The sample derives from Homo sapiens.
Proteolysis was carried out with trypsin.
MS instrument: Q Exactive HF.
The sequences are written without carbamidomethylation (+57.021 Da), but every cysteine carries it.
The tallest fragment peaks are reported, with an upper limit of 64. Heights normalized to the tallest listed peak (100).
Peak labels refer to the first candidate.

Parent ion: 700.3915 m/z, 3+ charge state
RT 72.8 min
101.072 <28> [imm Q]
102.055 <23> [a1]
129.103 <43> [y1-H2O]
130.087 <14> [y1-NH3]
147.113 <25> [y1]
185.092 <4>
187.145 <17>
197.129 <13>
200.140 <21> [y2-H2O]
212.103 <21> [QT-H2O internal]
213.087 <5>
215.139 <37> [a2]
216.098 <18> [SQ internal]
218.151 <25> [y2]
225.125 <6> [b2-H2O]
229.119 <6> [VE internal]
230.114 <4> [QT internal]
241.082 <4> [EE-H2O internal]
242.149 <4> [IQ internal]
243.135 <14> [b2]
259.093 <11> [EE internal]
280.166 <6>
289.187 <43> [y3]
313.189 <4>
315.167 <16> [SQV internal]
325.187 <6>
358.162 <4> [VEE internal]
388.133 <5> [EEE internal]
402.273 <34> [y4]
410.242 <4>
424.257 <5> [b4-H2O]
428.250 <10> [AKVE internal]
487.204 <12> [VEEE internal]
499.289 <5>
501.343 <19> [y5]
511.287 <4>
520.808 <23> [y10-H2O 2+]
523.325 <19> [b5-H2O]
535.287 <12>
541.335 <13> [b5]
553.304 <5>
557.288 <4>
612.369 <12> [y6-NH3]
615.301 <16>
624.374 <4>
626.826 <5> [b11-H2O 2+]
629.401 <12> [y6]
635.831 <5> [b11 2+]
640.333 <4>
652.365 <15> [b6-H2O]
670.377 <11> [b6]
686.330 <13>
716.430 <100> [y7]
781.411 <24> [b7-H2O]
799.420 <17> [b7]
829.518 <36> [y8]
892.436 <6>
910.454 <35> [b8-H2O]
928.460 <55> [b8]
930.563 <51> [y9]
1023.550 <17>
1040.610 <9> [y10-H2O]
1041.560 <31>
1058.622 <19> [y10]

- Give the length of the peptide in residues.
  Length: 19 residues.

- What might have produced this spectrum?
  ELAKVEEEIQTLSQVLAAK, confident

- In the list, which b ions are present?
  b2, b5, b6, b7, b8 and b11.

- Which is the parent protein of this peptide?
  Tumor protein D52 (TPD52, P55327), residues 82 to 100.